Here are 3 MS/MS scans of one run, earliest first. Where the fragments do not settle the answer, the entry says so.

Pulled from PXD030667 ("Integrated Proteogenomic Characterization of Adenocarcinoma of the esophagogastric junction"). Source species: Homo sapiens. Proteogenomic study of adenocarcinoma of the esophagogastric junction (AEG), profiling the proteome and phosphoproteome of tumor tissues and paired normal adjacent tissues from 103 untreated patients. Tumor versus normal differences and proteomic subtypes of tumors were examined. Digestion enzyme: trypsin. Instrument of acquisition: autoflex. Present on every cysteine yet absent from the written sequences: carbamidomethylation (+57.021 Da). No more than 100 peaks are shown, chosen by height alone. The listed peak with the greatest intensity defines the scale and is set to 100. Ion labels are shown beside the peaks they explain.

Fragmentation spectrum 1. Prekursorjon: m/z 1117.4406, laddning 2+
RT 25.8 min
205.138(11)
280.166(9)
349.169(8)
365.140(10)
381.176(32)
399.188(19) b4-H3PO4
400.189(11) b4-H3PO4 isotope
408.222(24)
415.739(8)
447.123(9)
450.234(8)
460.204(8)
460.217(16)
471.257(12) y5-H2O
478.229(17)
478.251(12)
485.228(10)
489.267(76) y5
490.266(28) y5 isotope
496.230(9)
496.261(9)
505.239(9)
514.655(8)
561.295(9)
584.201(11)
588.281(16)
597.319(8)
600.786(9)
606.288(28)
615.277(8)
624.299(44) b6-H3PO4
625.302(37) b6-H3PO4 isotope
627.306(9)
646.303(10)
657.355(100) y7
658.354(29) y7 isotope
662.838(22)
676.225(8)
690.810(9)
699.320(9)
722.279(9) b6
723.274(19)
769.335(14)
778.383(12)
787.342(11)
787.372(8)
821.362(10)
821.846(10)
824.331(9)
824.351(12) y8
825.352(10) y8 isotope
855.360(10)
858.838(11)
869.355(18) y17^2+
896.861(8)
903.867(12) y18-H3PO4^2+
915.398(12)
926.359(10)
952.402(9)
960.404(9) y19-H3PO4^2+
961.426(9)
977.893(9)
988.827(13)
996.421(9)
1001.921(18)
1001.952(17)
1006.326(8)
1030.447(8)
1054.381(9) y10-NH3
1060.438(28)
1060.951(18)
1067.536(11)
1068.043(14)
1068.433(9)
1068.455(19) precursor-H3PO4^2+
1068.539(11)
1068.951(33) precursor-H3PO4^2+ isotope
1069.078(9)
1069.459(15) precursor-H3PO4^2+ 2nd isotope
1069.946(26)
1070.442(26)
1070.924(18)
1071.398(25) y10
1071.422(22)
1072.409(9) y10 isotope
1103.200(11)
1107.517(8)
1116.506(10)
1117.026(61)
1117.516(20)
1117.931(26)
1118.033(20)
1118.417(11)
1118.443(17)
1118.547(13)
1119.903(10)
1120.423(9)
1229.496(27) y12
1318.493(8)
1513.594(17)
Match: ESIS[Phospho]PQPADSACSS[Phospho]PAPSTGK
Conf.: moderate

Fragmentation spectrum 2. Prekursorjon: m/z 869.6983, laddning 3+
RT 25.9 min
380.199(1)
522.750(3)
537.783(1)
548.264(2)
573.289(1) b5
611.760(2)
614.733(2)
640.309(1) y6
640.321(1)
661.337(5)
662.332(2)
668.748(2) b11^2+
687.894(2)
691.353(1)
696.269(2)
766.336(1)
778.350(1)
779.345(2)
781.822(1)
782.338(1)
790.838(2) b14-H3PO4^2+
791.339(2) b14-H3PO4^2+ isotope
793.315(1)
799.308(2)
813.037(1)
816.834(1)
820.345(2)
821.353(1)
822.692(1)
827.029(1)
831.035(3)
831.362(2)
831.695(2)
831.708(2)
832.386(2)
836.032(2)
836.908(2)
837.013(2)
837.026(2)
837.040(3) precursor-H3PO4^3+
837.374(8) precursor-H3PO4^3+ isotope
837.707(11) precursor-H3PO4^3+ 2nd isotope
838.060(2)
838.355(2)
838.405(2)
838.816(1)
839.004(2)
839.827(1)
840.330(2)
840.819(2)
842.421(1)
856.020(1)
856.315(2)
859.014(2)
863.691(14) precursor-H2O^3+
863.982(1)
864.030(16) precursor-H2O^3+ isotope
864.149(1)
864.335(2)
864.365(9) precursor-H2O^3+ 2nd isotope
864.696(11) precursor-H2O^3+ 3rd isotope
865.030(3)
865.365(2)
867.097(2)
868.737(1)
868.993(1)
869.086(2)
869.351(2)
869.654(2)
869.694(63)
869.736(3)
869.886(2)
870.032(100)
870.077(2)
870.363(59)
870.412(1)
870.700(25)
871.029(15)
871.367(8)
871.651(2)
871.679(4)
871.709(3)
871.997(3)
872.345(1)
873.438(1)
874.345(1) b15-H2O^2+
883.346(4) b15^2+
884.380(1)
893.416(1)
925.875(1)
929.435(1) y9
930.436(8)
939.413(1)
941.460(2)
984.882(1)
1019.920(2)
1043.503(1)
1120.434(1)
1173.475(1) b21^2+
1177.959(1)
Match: EIKDSTS[Phospho]QHDDDNISTTSGFSSR
Conf.: low
Lower-ranked matches: EIKDST[Phospho]SQHDDDNISTTSGFSSR, very low; EIKDS[Phospho]TSQHDDDNISTTSGFSSR, very low; EIKDSTSQHDDDNIS[Phospho]TTSGFSSR, very low
These differ only in where the modification sits.
Source protein: Nuclear pore complex protein Nup153 (NUP153, P49790); Organism: Homo sapiens

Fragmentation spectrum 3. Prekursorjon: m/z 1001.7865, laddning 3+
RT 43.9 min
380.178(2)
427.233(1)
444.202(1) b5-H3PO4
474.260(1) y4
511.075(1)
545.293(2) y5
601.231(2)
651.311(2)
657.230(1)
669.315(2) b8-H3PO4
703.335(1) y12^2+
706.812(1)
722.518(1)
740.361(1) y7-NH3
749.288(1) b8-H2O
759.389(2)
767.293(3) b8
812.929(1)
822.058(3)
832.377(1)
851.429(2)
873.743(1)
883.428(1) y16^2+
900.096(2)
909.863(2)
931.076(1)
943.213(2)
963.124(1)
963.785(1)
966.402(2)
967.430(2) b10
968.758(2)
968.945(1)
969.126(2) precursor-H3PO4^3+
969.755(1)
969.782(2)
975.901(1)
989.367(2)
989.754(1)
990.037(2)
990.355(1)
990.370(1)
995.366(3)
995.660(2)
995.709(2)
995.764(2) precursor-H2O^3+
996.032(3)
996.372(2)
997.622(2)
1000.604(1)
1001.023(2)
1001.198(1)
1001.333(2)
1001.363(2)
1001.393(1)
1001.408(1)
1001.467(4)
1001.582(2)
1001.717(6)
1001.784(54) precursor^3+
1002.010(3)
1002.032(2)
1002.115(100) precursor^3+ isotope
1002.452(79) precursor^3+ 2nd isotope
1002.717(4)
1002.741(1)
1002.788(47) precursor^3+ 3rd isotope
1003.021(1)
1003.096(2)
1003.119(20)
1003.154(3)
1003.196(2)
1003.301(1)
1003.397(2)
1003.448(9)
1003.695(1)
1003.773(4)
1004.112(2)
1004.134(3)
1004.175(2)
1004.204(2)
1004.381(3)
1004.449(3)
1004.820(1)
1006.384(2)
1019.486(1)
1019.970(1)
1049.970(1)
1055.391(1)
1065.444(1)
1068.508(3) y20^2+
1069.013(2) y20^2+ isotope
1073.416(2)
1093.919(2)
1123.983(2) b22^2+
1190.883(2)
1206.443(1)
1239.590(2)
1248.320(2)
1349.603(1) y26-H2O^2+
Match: LSSSS[Phospho]PGATVSPSSSDAEYDKLPDADLAR
Conf.: low
Lower-ranked matches: LSSS[Phospho]SPGATVSPSSSDAEYDKLPDADLAR, very low; LSS[Phospho]SSPGATVSPSSSDAEYDKLPDADLAR, very low; LS[Phospho]SSSPGATVSPSSSDAEYDKLPDADLAR, very low
These differ only in where the modification sits.
Source protein: Nuclear receptor coactivator 7 (NCOA7, Q8NI08); Organism: Homo sapiens